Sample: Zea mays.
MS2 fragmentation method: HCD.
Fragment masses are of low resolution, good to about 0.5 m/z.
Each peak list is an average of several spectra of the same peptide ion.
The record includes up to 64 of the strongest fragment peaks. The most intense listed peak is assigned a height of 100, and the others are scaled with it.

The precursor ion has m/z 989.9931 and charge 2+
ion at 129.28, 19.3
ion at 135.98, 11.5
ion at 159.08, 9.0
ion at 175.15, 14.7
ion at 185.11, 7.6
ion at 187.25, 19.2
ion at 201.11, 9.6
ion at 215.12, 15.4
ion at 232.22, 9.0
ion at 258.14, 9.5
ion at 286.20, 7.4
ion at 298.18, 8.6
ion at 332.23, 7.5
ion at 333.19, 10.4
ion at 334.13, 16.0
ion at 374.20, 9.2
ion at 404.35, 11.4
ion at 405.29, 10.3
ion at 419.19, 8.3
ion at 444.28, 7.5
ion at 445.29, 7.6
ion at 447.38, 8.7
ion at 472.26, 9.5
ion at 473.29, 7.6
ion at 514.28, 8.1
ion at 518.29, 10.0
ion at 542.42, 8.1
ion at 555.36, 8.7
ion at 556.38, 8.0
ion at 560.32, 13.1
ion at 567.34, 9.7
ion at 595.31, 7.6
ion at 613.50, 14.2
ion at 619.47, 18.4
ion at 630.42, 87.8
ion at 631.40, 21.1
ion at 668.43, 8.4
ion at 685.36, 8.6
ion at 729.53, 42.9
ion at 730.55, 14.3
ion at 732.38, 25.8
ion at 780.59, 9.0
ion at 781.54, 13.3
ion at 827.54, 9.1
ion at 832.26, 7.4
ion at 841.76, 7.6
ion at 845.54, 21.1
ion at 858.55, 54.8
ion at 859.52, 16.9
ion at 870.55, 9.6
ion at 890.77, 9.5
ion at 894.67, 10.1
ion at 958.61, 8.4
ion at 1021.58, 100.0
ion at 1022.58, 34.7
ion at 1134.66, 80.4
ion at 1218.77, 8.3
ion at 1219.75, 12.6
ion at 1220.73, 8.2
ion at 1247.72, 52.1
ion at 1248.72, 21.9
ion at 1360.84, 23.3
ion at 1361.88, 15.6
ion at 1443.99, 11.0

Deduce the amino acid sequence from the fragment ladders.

The precursor at m/z 989.9931, charge 2+, has a neutral mass of 1977.972 Da.

y ions, from the C-terminus, starting at water plus a proton (19.018):
y1 175.15: +156.13 = R
y2 232.22: +57.07 = G
y3 333.19: +100.97 = T
y4 404.35: +71.16 = A
y6 630.42: +226.07 = a gap that fits E + P, or L/I + L/I (order open)
y7 729.53: +99.11 = V
y8 858.55: +129.02 = E
y9 1021.58: +163.03 = Y
y10 1134.66: +113.08 = L/I
y11 1247.72: +113.06 = L/I
y12 1360.84: +113.12 = L/I
Delta mass, final y ion to intact peptide (MH+): 618.14 = an open gap

The b-ion series, read from the N-terminus, with a start of 1.007 (one proton):
b2 215.12: +214.11 = a gap that fits D + V, or L/I + T (order open)
b3 286.20: +71.08 = A
b? 472.26: +186.06 = a gap that fits W, or A + D, or E + G, or S + V (order open)
b? 619.47: +147.21 = a gap consistent with F, or M(+15.99)
b? 732.38: +112.91 = L/I
b? 845.54: +113.16 = L/I
b? 958.61: +113.07 = L/I

The steps fix [214.11]A[186.06][147.21]LLLYEV[226.07]ATGR, where a mass stands for residues that they leave open. Mass does not tell L from I, so L stands for either.

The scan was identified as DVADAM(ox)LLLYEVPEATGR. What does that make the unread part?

214.11 = DV (calculated 214.095)
186.06 = DA (calculated 186.064)
147.21 = M(ox) (calculated 147.035)
226.07 = PE (calculated 226.095)
The whole peptide comes to 1977.972 Da, against 1977.972 measured.

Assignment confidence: firm
What each peak is: 175.15 = y1, 187.25 = a2, 215.12 = b2, 232.22 = y2, 258.14 = a3, 286.20 = b3, 333.19 = y3, 404.35 = y4, 444.28 = a5, 472.26 = b5, 619.47 = b6, 630.42 = y6, 631.40 = y6 M+1, 729.53 = y7, 730.55 = y7 M+1, 732.38 = b7, 827.54 = b8-H2O, 845.54 = b8, 858.55 = y8, 859.52 = y8 M+1, 958.61 = b9, 1021.58 = y9, 1022.58 = y9 M+1, 1134.66 = y10, 1247.72 = y11, 1248.72 = y11 M+1, 1360.84 = y12, 1361.88 = y12 M+1